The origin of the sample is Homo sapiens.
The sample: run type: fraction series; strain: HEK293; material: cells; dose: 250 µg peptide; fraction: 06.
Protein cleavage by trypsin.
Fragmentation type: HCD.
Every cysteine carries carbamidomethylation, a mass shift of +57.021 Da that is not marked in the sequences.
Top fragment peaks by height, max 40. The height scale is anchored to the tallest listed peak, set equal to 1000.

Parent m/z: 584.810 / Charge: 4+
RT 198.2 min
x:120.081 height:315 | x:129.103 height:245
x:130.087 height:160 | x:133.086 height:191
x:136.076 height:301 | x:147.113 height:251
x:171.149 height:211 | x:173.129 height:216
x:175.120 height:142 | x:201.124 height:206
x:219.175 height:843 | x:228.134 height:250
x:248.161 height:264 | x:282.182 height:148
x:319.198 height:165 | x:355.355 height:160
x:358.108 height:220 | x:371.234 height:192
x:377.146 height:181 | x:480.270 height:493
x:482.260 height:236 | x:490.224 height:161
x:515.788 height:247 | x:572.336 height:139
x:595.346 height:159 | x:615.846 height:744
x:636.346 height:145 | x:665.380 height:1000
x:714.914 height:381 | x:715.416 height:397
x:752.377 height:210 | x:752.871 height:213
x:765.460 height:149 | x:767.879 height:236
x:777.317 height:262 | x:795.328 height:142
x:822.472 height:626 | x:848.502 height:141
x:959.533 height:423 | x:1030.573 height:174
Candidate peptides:
* INFDMSSLVVSLAHGAVIYATK, 99%
Matched intensity: 70%
Bonds covered: 14 of 21
Source protein: DNA-directed RNA polymerase I subunit RPA1 (POLR1A, O95602)
Organism: Homo sapiens
Measured neutral mass: 2335.211 Da
Order not shown by the fragments: I1-N2, F3-S7, G15-V17
Explained peaks: [(147.11, "y1"), (248.16, "y2"), (319.20, "y3"), (482.26, "y4"), (595.35, "y5"), (822.47, "y8"), (959.53, "y9"), (480.27, "y9^2"), (1030.57, "y10"), (515.79, "y10^2"), (572.34, "y11^2"), (615.85, "y12^2"), (665.38, "y13^2"), (714.91, "y14^2"), (228.13, "b2"), (795.33, "b7"), (129.10, "y1-H2O"), (130.09, "y1-NH3"), (777.32, "b7-H2O"), (173.13, "internal-SL-CO"), (201.12, "internal-SL"), (377.15, "internal-NFD"), (120.08, "F immonium"), (136.08, "Y immonium"), (715.42, "y14^2 isotope")]